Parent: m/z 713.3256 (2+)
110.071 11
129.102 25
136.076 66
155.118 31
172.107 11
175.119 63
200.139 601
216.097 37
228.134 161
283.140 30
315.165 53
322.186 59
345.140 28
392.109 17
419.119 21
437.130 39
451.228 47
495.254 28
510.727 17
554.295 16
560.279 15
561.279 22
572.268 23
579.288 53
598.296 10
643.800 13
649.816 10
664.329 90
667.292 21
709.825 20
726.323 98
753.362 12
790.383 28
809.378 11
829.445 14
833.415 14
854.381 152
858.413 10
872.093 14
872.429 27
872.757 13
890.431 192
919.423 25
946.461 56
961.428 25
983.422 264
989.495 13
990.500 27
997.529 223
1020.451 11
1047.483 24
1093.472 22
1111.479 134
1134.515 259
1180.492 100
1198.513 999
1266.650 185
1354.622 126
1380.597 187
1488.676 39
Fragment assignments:
175.119	y1 +R
322.186	y2 +F
451.228	y3 +E
579.288	y4 +Q
726.323	y5 +M[Oxidation]
854.381	y6 +Q
983.422	y7 +E
1111.479	y8 +Q
1198.513	y9 +S
228.134	b2 +[Carbamidomethyl]-GI
315.165	b3 +S
572.268	b5 +QE
561.279	y4-H2O
790.383	y6-CH4SO
919.423	y7-CH4SO
1047.483	y8-CH4SO
1093.472	y8-H2O
1134.515	y9-CH4SO
1180.492	y9-H2O
200.139	a2
216.097	internal-SQ
345.140	internal-SQE
Peptide: [Carbamidomethyl]-GISQEQM[Oxidation]QEFR - likely
Measured neutral mass: 1424.637 Da

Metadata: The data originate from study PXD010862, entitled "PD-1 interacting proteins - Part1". The biological source of the sample is Mus musculus. The study identifies proteins interacting with the coinhibitory receptor PD-1 in primary mouse CD4+ effector T cells by affinity purification of endogenously Twin-Strep-tagged PD-1 followed by mass spectrometry. Cells from PD-1-OST knock-in mice and from wild-type control mice were left unstimulated or treated with pervanadate for 2, 5 or 15 min, in three independent biological replicates. Conditions of this sample: material: CD4+ effector T cells; extract: Strep-Tactin affinity purification of PD-1 complexes. Protease for the digest: trypsin. Mass spectrometer: Orbitrap Fusion Lumos. The peak lists were processed by MaxQuant, which moves fragments of known charge to their 1+ m/z.